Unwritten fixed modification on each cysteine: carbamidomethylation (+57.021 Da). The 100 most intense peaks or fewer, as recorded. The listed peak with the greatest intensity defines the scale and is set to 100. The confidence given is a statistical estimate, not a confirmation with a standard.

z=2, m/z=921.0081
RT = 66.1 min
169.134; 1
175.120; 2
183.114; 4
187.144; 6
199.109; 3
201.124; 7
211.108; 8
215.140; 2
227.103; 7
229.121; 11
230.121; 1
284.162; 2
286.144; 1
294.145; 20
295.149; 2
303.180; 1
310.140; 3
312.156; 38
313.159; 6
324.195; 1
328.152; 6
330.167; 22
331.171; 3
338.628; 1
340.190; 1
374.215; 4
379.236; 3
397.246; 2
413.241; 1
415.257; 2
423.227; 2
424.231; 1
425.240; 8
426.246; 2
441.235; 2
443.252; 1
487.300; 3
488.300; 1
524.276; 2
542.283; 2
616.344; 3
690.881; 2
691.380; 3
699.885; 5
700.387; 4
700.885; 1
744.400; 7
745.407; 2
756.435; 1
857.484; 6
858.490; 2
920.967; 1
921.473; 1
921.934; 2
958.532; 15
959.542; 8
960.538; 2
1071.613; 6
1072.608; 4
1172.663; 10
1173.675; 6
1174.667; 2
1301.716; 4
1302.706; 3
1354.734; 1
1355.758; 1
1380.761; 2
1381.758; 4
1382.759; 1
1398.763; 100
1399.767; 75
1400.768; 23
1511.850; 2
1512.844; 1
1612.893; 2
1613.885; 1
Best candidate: EVTIPETITLQELAQR (confidence 0.99)
Elemental formula: C80H137N21O28 | Precursor mass error: +4.0 ppm | Share of listed intensity explained: 90% | Backbone bonds with an ion: 14 of 15 | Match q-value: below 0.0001 | From protein: Translation initiation factor IF-2 (infB, Q57AA0) | Taxon: Brucella abortus | Neutral mass: 1840.002 Da | Residues the ladder does not order: E1-V2
Identified fragments: 175.120 = y1 | 187.144 = internal TI-CO | 199.109 = internal PE-CO | 201.124 = a2 | 211.108 = b2-H2O | 215.140 = internal TI | 227.103 = internal PE | 229.121 = b2 | 230.121 = b2 13C | 303.180 = y2 | 310.140 = internal PET-H2O | 312.156 = b3-H2O | 313.159 = b3-H2O 13C | 328.152 = internal PET | 330.167 = b3 | 331.171 = b3 13C | 340.190 = internal IPE | 374.215 = y3 | 415.257 = a4 | 425.240 = b4-H2O | 426.246 = b4-H2O 13C | 441.235 = internal TIPE | 443.252 = b4 | 487.300 = y4 | 488.300 = y4 13C | 542.283 = internal PETIT | 616.344 = y5 | 690.881 = y12-H2O++ | 691.380 = y12-NH3++ | 699.885 = y12++ | 700.387 = y12++ 13C | 700.885 = y12++ 13C2 | 744.400 = y6 | 745.407 = y6 13C | 756.435 = y13++ | 857.484 = y7 | 858.490 = y7 13C | 958.532 = y8 | 959.542 = y8 13C | 960.538 = y8 13C2 | 1071.613 = y9 | 1072.608 = y9 13C | 1172.663 = y10 | 1173.675 = y10 13C | 1301.716 = y11 | 1380.761 = y12-H2O | 1381.758 = y12-H2O 13C | 1382.759 = y12-H2O 13C2 | 1398.763 = y12 | 1399.767 = y12 13C | 1400.768 = y12 13C2 | 1511.850 = y13 | 1512.844 = y13 13C | 1612.893 = y14 | 1613.885 = y14 13C

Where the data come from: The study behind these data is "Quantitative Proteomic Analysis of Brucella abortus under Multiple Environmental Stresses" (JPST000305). Species of origin: Brucella abortus. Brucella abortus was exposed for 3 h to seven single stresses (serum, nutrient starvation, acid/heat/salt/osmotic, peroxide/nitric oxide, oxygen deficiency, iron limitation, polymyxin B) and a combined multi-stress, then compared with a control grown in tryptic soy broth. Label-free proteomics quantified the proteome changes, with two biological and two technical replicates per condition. Experimental condition: strain: 104-M; material: cells. Cleavage enzyme: trypsin. Spectrometer: Q Exactive.